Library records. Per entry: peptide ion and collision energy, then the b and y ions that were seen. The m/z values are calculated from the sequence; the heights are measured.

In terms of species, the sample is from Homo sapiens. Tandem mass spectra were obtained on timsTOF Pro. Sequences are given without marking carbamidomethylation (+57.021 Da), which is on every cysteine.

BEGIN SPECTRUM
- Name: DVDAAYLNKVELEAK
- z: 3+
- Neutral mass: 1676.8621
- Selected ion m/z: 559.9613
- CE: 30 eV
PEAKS
(732.3907,1000) (y13(2+))
(408.7449,891) (y7(2+))
(639.3586,840) (y11(2+))
(674.8772,832) (y12(2+))
(522.3084,824) (y9(2+))
(460.2766,731) (y4)
(816.4825,731) (y7)
(603.8401,706) (y10(2+))
(330.1296,597) (b3)
(472.2038,588) (b5)
(930.5255,471) (y8)
(589.3192,445) (y5)
(1043.6095,420) (y9)
(688.3876,412) (y6)
(1206.6729,286) (y10)
(347.1925,160) (y3)
END SPECTRUM

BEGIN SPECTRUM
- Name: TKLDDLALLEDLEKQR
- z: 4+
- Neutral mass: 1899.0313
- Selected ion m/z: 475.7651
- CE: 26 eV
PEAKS
(917.4687,1000) (y7)
(573.2878,814) (b5)
(515.7800,798) (y8(2+))
(560.3151,682) (y4)
(614.3270,628) (b11(2+))
(799.4378,620) (b14(2+))
(607.8406,542) (y10(2+))
(788.4261,434) (y6)
(757.4091,426) (b7)
(673.3992,411) (y5)
(431.2725,388) (y3)
(1030.5527,295) (y8)
(686.3719,233) (b6)
(459.2380,155) (y7(2+))
END SPECTRUM

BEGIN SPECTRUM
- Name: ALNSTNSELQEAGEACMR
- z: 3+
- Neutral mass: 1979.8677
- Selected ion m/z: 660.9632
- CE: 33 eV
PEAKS
(723.2913,1000) (y6)
(794.3284,696) (y7)
(299.1714,464) (b3)
(601.2940,444) (b6)
(666.2698,411) (y5)
(537.2272,396) (y4)
(582.7604,377) (y10(2+))
(923.3710,372) (y8)
(688.3260,348) (b7)
(466.1901,333) (y3)
(397.6678,309) (y7(2+))
(1164.5135,304) (y10)
(817.3687,227) (b8)
(386.2034,43) (b4)
END SPECTRUM

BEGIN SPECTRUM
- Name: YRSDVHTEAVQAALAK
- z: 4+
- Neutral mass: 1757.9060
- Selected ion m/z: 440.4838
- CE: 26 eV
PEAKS
(402.2711,1000) (y4)
(379.6826,901) (b6(2+))
(430.2065,665) (b7(2+))
(331.2340,645) (y3)
(530.2463,599) (b9(2+))
(494.7278,566) (b8(2+))
(522.2307,566) (b4)
(407.2037,540) (b3)
(758.3580,533) (b6)
(771.3890,520) (b14(2+))
(473.3082,395) (y5)
(621.2991,296) (b5)
(386.2398,125) (y8(2+))
END SPECTRUM